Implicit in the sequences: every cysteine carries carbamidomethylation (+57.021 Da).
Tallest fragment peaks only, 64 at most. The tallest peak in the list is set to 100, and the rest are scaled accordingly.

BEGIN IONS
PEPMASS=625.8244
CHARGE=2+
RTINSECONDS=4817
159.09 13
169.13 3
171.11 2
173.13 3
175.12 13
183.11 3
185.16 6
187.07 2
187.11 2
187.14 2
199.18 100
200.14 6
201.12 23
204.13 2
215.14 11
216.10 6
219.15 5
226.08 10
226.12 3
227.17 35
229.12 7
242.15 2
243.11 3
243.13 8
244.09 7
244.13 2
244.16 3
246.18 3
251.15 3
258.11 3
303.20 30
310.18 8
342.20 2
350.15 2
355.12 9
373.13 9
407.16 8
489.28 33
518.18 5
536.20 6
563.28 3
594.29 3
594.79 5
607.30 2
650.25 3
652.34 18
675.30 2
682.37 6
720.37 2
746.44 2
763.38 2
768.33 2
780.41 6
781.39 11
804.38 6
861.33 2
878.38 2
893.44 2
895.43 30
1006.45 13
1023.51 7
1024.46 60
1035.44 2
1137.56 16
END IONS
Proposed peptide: LLENEYWGVK
P(correct): 0.99
Modifications: none; Monoisotopic mass: 1249.6343 Da; Intensity explained: 70%; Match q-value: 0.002; Order not fixed by the main ion series: V9-K10
Annotated peaks: 246.18 is y2+, 303.20 is y3+, 489.28 is y4+, 652.34 is y5+, 781.39 is y6+, 895.43 is y7+, 1024.46 is y8+, 1137.56 is y9+, 227.17 is b2+, 763.38 is y6-H2O+, 1006.45 is y8-H2O+, 199.18 is a2+, 215.14 is internal LE-CO, 216.10 is internal EN-CO, 226.08 is internal EN-H2O, 243.13 is internal LE, 244.09 is internal EN, 350.15 is internal YW, 355.12 is internal ENE-H2O, 373.13 is internal ENE, 159.09 is imm. W

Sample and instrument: Digestion of the proteins employed trypsin. MS instrument: Q Exactive.